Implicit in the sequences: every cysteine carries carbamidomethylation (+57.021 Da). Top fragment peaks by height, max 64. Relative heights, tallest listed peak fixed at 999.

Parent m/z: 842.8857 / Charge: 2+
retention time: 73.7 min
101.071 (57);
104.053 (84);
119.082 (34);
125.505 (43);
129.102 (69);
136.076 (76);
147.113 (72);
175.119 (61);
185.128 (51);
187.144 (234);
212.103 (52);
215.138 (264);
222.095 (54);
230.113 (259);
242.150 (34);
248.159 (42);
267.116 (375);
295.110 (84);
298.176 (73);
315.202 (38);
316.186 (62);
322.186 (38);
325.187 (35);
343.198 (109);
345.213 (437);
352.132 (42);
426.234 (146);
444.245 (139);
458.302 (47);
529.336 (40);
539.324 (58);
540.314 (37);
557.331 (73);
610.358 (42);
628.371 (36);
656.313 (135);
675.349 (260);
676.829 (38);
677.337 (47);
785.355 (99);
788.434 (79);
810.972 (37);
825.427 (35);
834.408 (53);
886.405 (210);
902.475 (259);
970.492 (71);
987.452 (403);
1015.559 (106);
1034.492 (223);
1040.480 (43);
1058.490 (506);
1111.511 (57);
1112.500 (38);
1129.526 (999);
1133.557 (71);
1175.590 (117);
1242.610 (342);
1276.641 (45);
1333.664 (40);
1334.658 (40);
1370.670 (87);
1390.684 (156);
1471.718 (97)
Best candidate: MYGGTCINIGCIPTK
How sure: strong
Lower-ranked matches: -
PTMs: only the fixed ones; Formula: C71H117N19O22S3; Bond coverage: 12 of 14; Residues the ladder does not order: M1-Y2, G10-C11
Assigned peaks: y3 = 345.213, a2 = 267.116, y6 = 675.349, y8 = 902.475, y13 = 1390.684, y10 = 1175.590, y9 = 1015.559, immonium M = 104.053, b2 = 295.110, y7 = 788.434, immonium Y = 136.076, y1 = 147.113, y1-H2O = 129.102, y4 = 458.302, y11 = 1276.641, y2 = 248.159, b3 = 352.132, y12 M+1 = 1334.658, y12 = 1333.664

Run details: The peptides come from proteins digested with trypsin. Spectra from Orbitrap Exploris 480, fragmentation method HCD.